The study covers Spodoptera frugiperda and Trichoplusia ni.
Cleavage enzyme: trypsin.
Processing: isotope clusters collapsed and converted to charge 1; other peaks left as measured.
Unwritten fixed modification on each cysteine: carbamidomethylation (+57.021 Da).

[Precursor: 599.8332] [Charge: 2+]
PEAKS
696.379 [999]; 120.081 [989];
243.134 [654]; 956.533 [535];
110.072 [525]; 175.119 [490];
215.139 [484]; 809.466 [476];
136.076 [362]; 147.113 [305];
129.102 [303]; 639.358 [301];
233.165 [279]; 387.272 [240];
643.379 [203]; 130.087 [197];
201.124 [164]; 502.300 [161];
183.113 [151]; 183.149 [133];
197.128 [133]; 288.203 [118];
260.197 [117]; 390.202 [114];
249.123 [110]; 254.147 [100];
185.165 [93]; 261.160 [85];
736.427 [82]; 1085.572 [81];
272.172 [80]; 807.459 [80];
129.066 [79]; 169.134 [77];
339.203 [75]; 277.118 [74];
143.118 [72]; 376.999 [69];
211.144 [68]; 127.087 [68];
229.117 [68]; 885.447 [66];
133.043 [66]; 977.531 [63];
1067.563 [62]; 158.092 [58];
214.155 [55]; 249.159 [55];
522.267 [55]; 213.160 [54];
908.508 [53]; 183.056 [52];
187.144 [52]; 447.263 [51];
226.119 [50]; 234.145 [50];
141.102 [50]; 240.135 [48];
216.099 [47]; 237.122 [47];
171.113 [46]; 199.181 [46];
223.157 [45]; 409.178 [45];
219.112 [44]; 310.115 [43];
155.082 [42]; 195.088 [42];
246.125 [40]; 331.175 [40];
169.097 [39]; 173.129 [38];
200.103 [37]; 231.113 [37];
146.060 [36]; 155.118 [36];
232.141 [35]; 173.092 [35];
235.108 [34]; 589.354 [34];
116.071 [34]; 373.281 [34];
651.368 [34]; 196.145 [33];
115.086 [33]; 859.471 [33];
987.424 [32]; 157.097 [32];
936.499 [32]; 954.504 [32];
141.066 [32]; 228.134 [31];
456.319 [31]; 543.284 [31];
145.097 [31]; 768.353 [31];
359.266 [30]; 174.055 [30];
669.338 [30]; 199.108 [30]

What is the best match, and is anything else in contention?
LEFLGHDVLR (99%)

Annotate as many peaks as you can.
imm. H	110.07
imm. F	120.08
LG-CO internal	143.12
y1-NH3	158.09
LG internal	171.11
y1	175.12
VL-CO internal	185.17
GH internal	195.09
VL internal	213.16
a2	215.14
FL-CO internal	233.17
b2	243.13
EF-CO internal	249.12
FL internal	261.16
EF internal	277.12
y2	288.20
GHD internal	310.12
y3	387.27
b3	390.20
y4	502.30
y5	639.36
y6	696.38
y7	809.47
y8	956.53
y9-H2O	1067.56
y9	1085.57

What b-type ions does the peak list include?
b2 and b3.

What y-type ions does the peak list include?
y1, y2, y3, y4, y5, y6, y7, y8 and y9.

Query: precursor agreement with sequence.
The error is +1.0 ppm, given a calculated m/z of 599.8326.